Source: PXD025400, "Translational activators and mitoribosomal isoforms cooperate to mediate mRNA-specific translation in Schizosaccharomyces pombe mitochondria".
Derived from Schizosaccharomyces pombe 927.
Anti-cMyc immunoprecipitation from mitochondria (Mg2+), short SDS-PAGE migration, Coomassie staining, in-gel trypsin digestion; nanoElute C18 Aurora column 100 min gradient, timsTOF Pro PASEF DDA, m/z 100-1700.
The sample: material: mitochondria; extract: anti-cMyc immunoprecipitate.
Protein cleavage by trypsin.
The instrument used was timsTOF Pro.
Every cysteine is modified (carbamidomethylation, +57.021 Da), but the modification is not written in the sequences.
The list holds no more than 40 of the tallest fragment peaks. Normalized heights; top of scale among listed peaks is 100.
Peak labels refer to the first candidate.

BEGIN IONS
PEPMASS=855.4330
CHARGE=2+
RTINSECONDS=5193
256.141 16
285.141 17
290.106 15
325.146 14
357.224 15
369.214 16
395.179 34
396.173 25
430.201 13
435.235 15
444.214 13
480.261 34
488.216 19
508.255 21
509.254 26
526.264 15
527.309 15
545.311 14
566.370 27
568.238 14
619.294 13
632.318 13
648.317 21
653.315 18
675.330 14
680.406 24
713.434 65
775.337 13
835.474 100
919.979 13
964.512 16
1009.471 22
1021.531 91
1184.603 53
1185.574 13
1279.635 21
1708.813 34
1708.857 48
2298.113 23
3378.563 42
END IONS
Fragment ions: 835.47 is y(7), 964.51 is y(8) +E, 1021.53 is y(9) +G, 1184.60 is y(10) +Y, 526.26 is b(4), 395.18 is b(3)-H2O, 508.26 is b(4)-H2O
Best match: EPWLYGEPYTSLVR, highly likely
Chemical formula: C81H116N18O23; Precursor mass error: +3.1 ppm; Share of listed intensity explained: 32%; Backbone bonds with an ion: 4 of 13; Species: Schizosaccharomyces pombe; Measured neutral mass: 1708.851 Da; Residues whose order the peaks leave open: E1-L4, P8-R14